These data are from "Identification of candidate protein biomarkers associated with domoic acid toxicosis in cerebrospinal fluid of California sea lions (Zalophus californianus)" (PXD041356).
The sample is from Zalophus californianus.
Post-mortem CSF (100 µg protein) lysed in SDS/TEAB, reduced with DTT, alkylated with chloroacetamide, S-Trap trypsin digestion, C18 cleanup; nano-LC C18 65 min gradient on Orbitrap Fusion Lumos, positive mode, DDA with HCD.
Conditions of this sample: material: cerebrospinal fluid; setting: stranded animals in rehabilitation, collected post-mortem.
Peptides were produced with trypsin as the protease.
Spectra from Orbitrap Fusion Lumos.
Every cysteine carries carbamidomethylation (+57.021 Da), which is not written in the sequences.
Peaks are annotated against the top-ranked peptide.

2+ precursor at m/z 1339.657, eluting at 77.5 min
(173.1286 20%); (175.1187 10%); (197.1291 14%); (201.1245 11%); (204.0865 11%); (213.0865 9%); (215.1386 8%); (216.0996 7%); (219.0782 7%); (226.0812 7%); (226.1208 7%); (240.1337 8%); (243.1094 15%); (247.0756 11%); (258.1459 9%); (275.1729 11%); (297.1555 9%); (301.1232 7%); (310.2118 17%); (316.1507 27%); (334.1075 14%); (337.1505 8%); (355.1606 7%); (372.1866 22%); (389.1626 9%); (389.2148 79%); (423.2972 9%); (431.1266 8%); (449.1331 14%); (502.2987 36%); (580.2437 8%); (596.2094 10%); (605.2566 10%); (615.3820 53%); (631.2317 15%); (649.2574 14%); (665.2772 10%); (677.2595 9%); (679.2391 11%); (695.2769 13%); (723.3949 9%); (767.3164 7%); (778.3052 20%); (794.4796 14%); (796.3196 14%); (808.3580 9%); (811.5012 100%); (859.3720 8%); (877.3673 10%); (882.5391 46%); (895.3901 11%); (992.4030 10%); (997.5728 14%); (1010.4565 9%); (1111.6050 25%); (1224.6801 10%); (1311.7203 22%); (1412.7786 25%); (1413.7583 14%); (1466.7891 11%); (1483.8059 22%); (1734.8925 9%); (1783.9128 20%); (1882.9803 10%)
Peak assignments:
ion	m/z
y2+	275.1729
y3+	389.2148
y4+	502.2987
y5+	615.3820
y7+	811.5012
y8+	882.5391
y9+	997.5728
y10+	1111.6050
y11+	1224.6801
y12+	1311.7203
y13+	1412.7786
y14+	1483.8059
y16+	1783.9128
y17+	1882.9803
b2+	201.1245
b3+	316.1507
b6+	649.2574
b7+	796.3196
b8+	895.3901
y2-NH3+	258.1459
y3-NH3+	372.1866
y7-NH3+	794.4796
y14-NH3+	1466.7891
b6-H2O+	631.2317
b7-H2O+	778.3052
b8-H2O+	877.3673
b9-NH3+	992.4030
a2+	173.1286
internal-PV	197.1291
internal-MS	219.0782
internal-NQ	243.1094
internal-DM	247.0756
internal-PVL	310.2118
internal-DMS	334.1075
internal-PVLI	423.2972
internal-DMSD	449.1331
Putative IDs:
1. TVDMSDFVNWATSLNDAPVLINQK 90%
Modified residues: none
Monoisotopic mass: 2677.3058 Da
Intensity explained: 76%
Backbone bonds with an ion: 17 of 23
Protein's organism: Zalophus californianus